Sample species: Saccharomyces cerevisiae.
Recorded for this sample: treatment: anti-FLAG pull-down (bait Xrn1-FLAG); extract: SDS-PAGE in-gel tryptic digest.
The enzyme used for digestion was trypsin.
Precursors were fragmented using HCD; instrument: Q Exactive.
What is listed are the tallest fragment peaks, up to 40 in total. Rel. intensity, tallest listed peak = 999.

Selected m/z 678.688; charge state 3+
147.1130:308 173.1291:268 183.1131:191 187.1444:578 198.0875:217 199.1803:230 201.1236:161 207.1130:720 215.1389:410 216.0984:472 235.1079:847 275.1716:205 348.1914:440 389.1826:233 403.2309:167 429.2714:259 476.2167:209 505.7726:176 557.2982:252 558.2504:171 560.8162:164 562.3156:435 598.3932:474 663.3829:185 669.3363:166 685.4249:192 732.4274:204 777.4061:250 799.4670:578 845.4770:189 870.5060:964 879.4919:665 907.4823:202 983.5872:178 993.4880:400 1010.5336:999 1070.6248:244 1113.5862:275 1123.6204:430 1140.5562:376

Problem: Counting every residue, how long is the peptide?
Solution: Residue count: 19.

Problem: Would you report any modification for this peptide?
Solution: None.

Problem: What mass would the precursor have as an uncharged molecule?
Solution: 2033.042 Da, calculated as (m/z − 1.00728) × 3.

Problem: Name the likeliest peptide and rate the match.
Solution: TNTATSPYQSLANSPLIQK
Chance of being right: 99%

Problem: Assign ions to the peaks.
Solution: y1+ at 147.1130, b2-H2O+ at 198.0875, b2+ at 216.0984, y2+ at 275.1716, internal PYQ at 389.1826, internal SPYQ at 476.2167, b6-H2O+ at 558.2504, y5+ at 598.3932, y6+ at 685.4249, y7+ at 799.4670, y8+ at 870.5060, y9+ at 983.5872, y10+ at 1070.6248

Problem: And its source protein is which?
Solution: Anaphase-promoting complex subunit CDC16 (CDC16, P09798), residues 90 to 108.

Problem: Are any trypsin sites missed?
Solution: No missed cleavages.

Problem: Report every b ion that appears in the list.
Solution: b2.

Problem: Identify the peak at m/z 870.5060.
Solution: The annotation at m/z 870.5060 is y8+, which stands for the last 8 residues (ANSPLIQK), charge 1+.